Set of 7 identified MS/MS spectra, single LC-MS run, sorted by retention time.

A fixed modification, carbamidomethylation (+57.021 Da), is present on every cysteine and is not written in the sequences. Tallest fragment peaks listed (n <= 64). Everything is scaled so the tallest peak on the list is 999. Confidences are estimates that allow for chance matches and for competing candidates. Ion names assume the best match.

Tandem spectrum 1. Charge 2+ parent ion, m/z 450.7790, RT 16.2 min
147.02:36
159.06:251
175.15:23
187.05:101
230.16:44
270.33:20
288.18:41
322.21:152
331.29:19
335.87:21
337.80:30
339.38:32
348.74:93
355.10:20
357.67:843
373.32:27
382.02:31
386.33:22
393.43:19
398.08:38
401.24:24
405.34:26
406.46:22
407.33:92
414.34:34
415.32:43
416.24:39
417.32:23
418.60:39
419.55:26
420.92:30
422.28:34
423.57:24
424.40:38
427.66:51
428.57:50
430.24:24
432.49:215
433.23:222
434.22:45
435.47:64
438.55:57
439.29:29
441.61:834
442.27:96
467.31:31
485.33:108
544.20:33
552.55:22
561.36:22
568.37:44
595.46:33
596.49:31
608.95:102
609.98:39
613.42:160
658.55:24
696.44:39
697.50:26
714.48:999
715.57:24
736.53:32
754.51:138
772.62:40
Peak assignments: y4 = 485.33, y5 = 613.42, y6 = 714.48, y6(2+) = 357.67, y7(2+) = 407.33, b2 = 187.05, b3 = 288.18, b4 = 416.24, b7 = 754.51, y5-H2O = 595.46, y6-H2O = 696.44, y6-H2O(2+) = 348.74, b7-H2O = 736.53, a2 = 159.06, parent-H2O(2+) = 441.61, y6 iso1 = 715.57
Putative IDs:
  SVTQKPIK [secure, 99%]
Formula: C40H73N11O12
Protein: Signal recognition particle protein (ffh, A0A0H3K7R7)
Precursor neutral mass: 899.543 Da

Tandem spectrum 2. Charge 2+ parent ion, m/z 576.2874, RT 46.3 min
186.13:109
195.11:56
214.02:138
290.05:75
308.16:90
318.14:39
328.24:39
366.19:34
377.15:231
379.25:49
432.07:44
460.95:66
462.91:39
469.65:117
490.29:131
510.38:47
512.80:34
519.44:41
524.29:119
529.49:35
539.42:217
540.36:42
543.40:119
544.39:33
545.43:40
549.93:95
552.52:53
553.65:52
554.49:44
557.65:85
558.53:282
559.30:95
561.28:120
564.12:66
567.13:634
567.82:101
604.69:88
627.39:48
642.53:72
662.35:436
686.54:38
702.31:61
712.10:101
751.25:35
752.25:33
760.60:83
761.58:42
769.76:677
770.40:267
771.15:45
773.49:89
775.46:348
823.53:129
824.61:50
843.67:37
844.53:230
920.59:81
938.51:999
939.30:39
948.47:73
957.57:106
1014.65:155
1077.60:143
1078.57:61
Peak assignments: y4 = 561.28, y5 = 662.35, y6 = 775.46, y7 = 938.51, y8(2+) = 519.44, b2 = 214.02, b3 = 377.15, b4 = 490.29, b6-H2O = 702.31, a2 = 186.13, parent-H2O(2+) = 567.13
Putative IDs:
  NVYLTEQER [secure, 99%]
Formula: C49H78N14O18
Protein: Pantothenate synthetase (panC, A6QK85)
Precursor neutral mass: 1150.560 Da

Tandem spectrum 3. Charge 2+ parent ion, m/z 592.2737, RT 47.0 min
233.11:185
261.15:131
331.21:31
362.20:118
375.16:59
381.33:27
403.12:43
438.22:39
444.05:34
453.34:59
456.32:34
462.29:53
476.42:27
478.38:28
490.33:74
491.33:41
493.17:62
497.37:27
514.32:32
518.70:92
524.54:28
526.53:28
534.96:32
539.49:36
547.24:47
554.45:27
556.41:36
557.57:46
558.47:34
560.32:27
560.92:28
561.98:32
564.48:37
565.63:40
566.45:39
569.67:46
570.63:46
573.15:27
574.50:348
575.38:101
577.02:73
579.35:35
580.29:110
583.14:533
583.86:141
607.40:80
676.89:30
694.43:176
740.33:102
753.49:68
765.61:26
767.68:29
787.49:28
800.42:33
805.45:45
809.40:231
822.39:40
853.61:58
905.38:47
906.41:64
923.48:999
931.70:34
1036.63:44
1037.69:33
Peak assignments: y3 = 362.20, y4 = 493.17, y5 = 607.40, y6 = 694.43, y7 = 809.40, y8 = 923.48, y9 = 1036.63, y9(2+) = 518.70, b2 = 261.15, b3 = 375.16, b4 = 490.33, b7 = 822.39, y8-H2O = 905.38, y8-NH3 = 906.41, b5-NH3 = 560.32, a2 = 233.11, parent-H2O(2+) = 583.14, y9 iso1 = 1037.69
Putative IDs:
  FLNDSNMSQK [secure, 99%]
Formula: C49H78N14O18S
Protein: Phage cI-like repressor (NWMN_1921, A0A0H3KDZ7)
Precursor neutral mass: 1182.533 Da

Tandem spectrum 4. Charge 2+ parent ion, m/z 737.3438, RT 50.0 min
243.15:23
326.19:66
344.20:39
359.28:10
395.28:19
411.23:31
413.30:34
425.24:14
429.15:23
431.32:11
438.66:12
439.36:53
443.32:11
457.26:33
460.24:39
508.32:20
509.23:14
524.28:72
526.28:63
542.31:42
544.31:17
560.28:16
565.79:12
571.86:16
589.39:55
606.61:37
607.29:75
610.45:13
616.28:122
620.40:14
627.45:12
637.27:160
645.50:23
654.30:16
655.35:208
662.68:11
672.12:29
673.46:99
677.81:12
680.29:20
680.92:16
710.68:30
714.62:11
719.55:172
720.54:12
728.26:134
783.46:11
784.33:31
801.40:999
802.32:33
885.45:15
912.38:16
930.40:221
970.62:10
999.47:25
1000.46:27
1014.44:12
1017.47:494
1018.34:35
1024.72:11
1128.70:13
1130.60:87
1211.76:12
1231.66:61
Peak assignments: y4 = 460.24, y5 = 589.39, y7 = 801.40, y8 = 930.40, y9 = 1017.47, y10 = 1130.60, y11 = 1231.66, y11(2+) = 616.28, b2 = 243.15, b3 = 344.20, b4 = 457.26, b6 = 673.46, y7-NH3 = 784.33, y9-H2O = 999.47, y9-NH3 = 1000.46, y11-H2O(2+) = 607.29, b3-H2O = 326.19, b4-H2O = 439.36, b5-H2O = 526.28, b6-H2O = 655.35, parent-H2O(2+) = 728.26, y7 iso1 = 802.32, y9 iso1 = 1018.34
Putative IDs:
  LETISEPDENGNR [secure, 99%]
Formula: C59H96N18O26
Protein: Pyruvate carboxylase (pycA, A0A0H3JRU9)
Precursor neutral mass: 1472.673 Da

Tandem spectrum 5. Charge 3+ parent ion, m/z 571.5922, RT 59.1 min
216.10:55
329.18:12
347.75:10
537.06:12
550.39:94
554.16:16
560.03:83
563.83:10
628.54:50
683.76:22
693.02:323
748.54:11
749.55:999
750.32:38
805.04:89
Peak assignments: y10(2+) = 628.54, y11(2+) = 693.02, y12(2+) = 749.55, b2 = 216.10, b3 = 329.18, y11-H2O(2+) = 683.76
Putative IDs:
  SQIEETESDFDREK [probable, 90%]
Formula: C70H109N19O31
Protein: Chaperonin GroEL (groEL, A6QIM7)
Precursor neutral mass: 1711.755 Da

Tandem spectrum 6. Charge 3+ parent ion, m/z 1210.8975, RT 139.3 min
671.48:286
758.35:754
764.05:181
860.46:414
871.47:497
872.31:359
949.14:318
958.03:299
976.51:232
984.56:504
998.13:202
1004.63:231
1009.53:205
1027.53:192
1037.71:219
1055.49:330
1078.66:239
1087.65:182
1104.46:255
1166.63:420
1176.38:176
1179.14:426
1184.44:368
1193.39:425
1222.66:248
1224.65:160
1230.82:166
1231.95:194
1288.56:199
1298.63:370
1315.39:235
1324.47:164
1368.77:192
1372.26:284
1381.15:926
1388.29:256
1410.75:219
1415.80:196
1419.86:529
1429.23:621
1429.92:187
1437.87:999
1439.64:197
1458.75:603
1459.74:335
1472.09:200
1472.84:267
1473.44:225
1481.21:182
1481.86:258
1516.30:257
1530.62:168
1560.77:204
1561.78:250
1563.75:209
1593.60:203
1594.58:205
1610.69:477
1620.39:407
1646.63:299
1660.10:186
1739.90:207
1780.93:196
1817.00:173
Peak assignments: y5 = 671.48, y6 = 758.35, y7 = 871.47, y8 = 984.56, y9 = 1055.49, y10 = 1184.44, y11 = 1298.63, y12 = 1458.75, y14 = 1646.63, y16 = 1817.00, b12 = 1368.77, b23(2+) = 1288.56, b24(2+) = 1324.47, b19-H2O(2+) = 1027.53, y7 iso1 = 872.31, y12 iso1 = 1459.74
Putative IDs:
  KFQPSNSSDYTIFVAEVASTCNEALLSDYMDK [probable, 90%]
Formula: C158H240N38O56S2
Protein: Oligopeptidase F (NWMN_0870, A0A0H3KBV6)
Precursor neutral mass: 3629.671 Da

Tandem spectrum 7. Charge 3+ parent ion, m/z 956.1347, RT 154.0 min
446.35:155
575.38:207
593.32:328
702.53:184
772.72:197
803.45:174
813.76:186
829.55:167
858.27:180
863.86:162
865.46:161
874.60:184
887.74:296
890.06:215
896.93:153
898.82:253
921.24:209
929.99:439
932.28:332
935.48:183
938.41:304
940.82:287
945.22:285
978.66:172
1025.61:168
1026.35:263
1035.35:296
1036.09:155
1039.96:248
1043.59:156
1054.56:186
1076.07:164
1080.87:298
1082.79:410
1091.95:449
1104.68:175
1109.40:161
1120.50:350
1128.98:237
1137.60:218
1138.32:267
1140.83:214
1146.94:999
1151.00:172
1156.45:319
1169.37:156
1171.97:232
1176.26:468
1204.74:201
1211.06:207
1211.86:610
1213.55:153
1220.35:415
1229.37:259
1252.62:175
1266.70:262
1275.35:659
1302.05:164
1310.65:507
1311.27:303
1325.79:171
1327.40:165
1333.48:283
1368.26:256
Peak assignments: y4 = 446.35, y8 = 932.28, y12(2+) = 702.53, b5 = 593.32, b10 = 1120.50, b18(2+) = 1025.61, b20(2+) = 1146.94, b21(2+) = 1211.06, b22(2+) = 1275.35, b23(2+) = 1310.65, y5 or b5-H2O = 575.38, y19(2+) or b19-H2O(2+) = 1080.87, y20(2+) or b20-H2O(2+) = 1137.60
Putative IDs:
  STIQYISDLVDEVEKLTDEIEQANN [probable, 90%]
Formula: C122H196N30O49
Protein: Oligopeptidase F (pepF, A0A0H3KGB8)
Precursor neutral mass: 2865.382 Da

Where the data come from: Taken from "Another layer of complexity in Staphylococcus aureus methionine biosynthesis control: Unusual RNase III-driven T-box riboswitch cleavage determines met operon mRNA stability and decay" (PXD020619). The analysed material came from Staphylococcus aureus subsp. aureus str. Newman. Protein cleavage by trypsin. MS2 fragmentation method: CID. Fragment m/z values are accurate only to about 0.5.